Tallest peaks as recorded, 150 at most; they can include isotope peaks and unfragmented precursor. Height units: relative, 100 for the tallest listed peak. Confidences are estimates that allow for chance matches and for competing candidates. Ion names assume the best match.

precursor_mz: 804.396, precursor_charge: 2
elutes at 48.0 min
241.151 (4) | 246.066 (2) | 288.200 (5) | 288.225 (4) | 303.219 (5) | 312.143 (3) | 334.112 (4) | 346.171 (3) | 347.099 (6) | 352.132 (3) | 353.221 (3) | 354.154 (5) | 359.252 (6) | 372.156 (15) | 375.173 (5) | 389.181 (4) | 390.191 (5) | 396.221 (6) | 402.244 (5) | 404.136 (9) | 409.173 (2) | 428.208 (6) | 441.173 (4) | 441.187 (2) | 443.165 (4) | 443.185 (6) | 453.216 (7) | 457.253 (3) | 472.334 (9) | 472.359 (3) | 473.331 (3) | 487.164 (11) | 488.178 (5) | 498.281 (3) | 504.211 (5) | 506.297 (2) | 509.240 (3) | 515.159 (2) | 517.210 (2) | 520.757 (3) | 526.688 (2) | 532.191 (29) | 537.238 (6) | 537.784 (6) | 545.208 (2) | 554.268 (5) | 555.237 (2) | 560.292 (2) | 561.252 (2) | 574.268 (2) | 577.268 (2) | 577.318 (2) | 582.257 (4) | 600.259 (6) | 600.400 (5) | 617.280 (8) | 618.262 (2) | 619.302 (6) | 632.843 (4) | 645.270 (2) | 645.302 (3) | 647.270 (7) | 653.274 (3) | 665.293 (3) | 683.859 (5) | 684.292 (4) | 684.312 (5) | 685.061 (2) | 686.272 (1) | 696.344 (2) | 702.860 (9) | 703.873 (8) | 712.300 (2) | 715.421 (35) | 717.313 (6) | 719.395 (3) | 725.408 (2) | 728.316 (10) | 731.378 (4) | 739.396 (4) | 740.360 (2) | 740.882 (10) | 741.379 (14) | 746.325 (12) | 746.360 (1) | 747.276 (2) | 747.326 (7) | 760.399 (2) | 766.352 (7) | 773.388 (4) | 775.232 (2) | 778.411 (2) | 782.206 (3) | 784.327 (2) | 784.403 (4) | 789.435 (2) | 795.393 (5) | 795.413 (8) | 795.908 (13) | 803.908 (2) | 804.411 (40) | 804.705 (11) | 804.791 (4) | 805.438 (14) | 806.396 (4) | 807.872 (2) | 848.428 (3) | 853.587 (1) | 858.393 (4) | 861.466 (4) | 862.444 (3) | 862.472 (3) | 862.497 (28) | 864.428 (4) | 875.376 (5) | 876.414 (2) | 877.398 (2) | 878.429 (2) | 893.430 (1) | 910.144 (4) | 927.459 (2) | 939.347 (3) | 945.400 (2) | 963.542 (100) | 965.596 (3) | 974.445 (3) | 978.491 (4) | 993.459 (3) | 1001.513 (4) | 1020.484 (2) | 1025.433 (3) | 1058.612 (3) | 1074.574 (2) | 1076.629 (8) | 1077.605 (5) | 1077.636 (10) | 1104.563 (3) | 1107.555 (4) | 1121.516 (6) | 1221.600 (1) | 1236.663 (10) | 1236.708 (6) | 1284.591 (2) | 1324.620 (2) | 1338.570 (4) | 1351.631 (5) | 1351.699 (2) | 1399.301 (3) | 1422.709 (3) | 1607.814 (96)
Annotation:
y8	963.542
p	1607.814
p^2	804.411
y6	715.421
b5	532.191
y7	862.497
b4	372.156
b7	746.325
y9+i	1077.636
b7-H2O	728.316
y10	1236.663
y12-H2O^2	702.860
y4	472.334
a6	617.280
y9	1076.629
b7+i	747.326
y13-H2O^2	731.378
y9-H2O	1058.612
b6	645.270
Best match: [Carbamidomethyl]-AGGEC[Carbamidomethyl]LTFDQLALR (confidence 65%); alternatively AGGE[Carbamidomethyl]C[Carbamidomethyl]LTFDQLALR (confidence 10%); alternatively anything else (confidence 25%)

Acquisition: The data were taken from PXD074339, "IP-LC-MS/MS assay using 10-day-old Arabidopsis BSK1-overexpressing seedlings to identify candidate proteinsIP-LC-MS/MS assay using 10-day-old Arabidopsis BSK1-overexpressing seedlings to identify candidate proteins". The origin of the sample is Arabidopsis thaliana. Sample details: material: seedlings; time: 10 days; extract: anti-GFP immunoprecipitation. Digested with trypsin. The peptide ions were fragmented by CID; the mass spectrometer was timsTOF Pro.